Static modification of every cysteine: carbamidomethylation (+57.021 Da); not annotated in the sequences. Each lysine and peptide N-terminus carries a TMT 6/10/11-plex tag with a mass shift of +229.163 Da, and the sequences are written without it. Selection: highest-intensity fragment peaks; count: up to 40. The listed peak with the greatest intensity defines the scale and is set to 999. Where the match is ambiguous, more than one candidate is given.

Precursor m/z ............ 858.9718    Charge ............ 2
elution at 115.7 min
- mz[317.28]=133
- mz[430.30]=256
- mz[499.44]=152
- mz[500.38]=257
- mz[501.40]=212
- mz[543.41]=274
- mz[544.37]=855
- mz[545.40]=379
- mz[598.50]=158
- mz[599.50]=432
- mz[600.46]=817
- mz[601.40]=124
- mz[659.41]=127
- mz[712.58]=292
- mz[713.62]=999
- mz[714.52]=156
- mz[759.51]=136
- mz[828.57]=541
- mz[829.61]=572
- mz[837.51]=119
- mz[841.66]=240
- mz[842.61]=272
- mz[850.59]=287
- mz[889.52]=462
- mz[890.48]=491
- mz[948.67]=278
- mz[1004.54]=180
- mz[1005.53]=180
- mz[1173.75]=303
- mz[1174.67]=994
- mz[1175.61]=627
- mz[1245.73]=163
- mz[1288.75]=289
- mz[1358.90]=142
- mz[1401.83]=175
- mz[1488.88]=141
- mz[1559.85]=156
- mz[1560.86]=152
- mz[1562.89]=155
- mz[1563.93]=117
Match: SLLGIDTEDAIQGR
How sure: 99%
Other possibilities: nothing close
PTMs: only the fixed ones
Elemental formula: C70[13C]4H126N19[15N]O26
Explained intensity: 56%
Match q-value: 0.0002
Measured neutral mass: 1715.929 Da
Ion assignments: 544.37 is y5, 659.41 is y6 +D, 889.52 is y8 +TE, 1004.54 is y9 +D, 1174.67 is y11 +GI, 317.28 is b1 +S, 430.30 is b2 +L, 543.41 is b3 +L, 600.46 is b4 +G, 713.62 is b5 +I, 828.57 is b6 +D, 1173.75 is b9 +TED, 545.40 is y5 isotope, 601.40 is b4 isotope, 714.52 is b5 isotope, 1175.61 is y11 isotope

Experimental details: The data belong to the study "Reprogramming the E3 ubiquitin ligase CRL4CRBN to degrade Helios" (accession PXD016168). This one is from Homo sapiens. Sample conditions: run type: fraction series; strain: Jurkat; material: cells; health: T-cell acute lymphoblastic leukemia cell line; time: 4 hours; tmt channels: vehicle (DMSO) x3, ALV1 1 µM, ALV2 1 µM; fraction: 16. For digestion, trypsin was used. Peptides were fragmented with CID and the spectra were recorded on Orbitrap Fusion Lumos. Expect fragment mass errors of up to 0.5 m/z.